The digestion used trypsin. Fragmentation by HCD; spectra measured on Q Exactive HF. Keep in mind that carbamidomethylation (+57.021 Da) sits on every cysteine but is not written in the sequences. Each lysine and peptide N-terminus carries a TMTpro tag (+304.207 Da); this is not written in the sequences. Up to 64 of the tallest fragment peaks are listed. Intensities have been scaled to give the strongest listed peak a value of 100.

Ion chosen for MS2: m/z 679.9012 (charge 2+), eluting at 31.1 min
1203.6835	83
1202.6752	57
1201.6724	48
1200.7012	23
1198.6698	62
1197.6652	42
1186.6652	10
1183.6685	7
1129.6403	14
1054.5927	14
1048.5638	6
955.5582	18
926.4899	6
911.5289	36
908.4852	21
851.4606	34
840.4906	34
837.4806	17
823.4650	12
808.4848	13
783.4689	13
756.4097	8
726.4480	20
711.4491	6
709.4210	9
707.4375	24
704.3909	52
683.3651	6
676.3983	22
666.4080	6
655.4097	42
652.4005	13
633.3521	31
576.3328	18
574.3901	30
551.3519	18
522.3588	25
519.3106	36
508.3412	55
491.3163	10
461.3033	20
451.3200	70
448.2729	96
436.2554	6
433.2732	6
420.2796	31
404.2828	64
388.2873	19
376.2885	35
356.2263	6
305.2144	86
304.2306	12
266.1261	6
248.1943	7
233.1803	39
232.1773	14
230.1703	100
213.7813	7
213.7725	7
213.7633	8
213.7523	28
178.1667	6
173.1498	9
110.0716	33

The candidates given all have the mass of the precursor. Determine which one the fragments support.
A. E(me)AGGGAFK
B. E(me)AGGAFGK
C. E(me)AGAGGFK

B - E(me)AGGAFGK. Matching b and y ions: 10 for A, 14 for B and 10 for C.

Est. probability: 90%
Marked peaks:
mz,ion
305.2144,intact tag
420.2796,a1
448.2729,b1
451.3200,y1
491.3163,a2
508.3412,y2
519.3106,b2
576.3328,b3
633.3521,b4
655.4097,y3
676.3983,a5
704.3909,b5
709.4210,y4-NH3
726.4480,y4
783.4689,y5
823.4650,y6-NH3
840.4906,y6
851.4606,b6
908.4852,b7
911.5289,y7